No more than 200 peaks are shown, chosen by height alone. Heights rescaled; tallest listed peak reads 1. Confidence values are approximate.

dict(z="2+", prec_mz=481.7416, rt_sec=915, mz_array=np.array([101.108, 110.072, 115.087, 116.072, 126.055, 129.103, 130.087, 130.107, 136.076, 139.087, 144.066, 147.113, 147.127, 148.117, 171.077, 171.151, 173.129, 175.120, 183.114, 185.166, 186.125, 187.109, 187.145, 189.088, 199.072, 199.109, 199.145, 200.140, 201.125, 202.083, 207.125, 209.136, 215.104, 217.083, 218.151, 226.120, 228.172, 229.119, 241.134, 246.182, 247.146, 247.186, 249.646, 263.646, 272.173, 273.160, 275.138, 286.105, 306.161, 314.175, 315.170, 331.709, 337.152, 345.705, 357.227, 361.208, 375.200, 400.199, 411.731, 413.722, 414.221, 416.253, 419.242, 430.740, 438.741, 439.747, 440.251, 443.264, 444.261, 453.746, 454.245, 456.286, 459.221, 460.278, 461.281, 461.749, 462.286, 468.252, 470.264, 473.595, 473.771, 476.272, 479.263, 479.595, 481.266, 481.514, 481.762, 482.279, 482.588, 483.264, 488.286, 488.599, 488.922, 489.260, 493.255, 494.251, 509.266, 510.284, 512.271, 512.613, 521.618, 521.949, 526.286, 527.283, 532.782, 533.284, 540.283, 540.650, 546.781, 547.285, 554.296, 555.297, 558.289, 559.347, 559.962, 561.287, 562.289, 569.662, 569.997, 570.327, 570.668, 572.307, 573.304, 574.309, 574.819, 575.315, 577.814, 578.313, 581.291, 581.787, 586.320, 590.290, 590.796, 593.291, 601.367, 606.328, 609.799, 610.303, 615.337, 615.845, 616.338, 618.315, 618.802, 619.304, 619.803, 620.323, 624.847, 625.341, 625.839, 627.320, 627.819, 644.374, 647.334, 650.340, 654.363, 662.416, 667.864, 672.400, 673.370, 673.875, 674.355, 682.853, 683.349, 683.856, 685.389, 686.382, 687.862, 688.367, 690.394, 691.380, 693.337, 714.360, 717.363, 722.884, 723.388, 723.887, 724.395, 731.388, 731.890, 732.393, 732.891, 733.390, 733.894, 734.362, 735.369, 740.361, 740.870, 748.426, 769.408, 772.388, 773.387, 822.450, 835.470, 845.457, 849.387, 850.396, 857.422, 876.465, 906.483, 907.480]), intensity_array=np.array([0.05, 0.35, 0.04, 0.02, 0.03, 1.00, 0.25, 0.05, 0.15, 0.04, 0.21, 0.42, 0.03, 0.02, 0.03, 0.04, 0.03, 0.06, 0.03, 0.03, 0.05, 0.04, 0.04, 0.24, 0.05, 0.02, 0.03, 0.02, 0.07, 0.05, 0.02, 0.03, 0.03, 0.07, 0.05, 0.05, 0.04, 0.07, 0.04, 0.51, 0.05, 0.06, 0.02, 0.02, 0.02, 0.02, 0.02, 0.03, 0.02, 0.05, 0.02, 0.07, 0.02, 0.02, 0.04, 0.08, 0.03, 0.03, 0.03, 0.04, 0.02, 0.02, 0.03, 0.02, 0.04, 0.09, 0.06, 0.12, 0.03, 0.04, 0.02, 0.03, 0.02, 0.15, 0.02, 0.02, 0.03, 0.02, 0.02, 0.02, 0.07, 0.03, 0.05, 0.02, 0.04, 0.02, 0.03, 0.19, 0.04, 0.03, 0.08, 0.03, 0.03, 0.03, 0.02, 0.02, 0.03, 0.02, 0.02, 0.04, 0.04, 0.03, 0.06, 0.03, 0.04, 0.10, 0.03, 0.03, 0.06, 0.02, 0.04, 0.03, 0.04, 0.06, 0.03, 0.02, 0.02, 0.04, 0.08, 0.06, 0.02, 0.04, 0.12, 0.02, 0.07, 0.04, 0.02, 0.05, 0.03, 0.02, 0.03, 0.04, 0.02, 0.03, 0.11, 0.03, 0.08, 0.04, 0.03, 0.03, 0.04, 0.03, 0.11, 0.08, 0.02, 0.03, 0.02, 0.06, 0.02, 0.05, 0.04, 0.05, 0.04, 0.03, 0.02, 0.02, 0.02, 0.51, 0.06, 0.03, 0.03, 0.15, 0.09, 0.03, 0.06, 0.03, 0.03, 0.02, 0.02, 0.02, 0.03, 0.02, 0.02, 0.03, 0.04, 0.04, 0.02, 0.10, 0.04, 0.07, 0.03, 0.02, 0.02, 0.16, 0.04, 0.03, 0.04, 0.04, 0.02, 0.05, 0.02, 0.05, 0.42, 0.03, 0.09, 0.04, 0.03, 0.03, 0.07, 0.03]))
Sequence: LDSNGGLMR (very likely, 90%)
Modified residues: none
Elemental formula: C38H67N13O14S
Calculated mass: 961.4651 Da
Error: +3.7 ppm
Cleavages seen: 8 of 8
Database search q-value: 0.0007
Peak identities:
y1	175.120
a2	201.125
b2	229.119
y2	306.161
y3	419.242
y4	476.272
y5	533.284
y6	647.334
y7	734.362
y7 isotope	735.369
y8	849.387
y8 isotope	850.396
Further peaks fit a co-eluting peptide: DTSLRVPHGESGKVVDVK (4+, m/z 481.52): y1 147.113, b2 217.083, y2 246.182, y3 361.208, y4 460.278, y5 559.347, b5 573.304, b8 906.483

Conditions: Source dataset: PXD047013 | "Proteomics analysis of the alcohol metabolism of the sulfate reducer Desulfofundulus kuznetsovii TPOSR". The sample was obtained from Desulfofundulus sp. TPOSR. Sample details: strain: TPOSR (DSM 110707); genome: GCF_011393055.1; material: cells; treatment: lactate (20 mM) as electron donor; time: mid-exponential phase. Enzyme used for proteolysis: trypsin. Fragmentation: HCD; instrument: Orbitrap Exploris 480.